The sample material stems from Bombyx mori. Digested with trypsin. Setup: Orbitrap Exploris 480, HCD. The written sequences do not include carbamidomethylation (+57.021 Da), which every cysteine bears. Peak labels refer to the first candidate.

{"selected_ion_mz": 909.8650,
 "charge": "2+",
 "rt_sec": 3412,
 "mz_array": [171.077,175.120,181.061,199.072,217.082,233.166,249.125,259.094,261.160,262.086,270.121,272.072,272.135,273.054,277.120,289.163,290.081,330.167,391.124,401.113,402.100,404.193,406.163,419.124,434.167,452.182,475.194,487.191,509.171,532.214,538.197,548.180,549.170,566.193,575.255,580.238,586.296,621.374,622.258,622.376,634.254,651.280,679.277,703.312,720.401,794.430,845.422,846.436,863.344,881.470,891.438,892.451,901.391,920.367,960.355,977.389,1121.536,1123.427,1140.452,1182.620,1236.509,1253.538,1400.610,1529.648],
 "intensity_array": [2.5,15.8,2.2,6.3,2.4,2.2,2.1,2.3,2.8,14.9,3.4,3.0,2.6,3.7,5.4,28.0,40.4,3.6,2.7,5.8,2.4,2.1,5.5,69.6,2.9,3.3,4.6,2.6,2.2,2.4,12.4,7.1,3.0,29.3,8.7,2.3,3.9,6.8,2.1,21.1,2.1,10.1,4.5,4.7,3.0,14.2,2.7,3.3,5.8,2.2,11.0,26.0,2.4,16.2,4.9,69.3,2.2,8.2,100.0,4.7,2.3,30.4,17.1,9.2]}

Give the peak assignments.
y1 +R = 175.120; y2 +N = 289.163; y3 +D = 404.193; y5 +GN = 575.255; y6 +Q = 703.312; y7 +C = 863.344; y8 +G = 920.367; y9 +G = 977.389; y10 +Y = 1140.452; y11 +I = 1253.538; y12 +F = 1400.610; y13 +E = 1529.648; b2 +CE = 290.081; b3 +E = 419.124; b4 +F = 566.193; b5 +I = 679.277; y2-NH3 = 272.135; y9-NH3 = 960.355; y10-NH3 = 1123.427; y11-NH3 = 1236.509; b2-H2O = 272.072; b3-H2O = 401.113; b4-H2O = 548.180; a2 = 262.086; a4 = 538.197; a5 = 651.280; internal FI-CO = 233.166; internal EF-CO = 249.125; internal EE = 259.094; internal FI = 261.160; internal EF = 277.120; internal EEF = 406.163

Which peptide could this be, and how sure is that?
CEEFIYGGCQGNDNR
Probability: 0.99

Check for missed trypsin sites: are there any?
Missed cleavages: none.

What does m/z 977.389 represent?
m/z 977.389 corresponds to y9, i.e. the last 9 residues (GGCQGNDNR), charge 1+.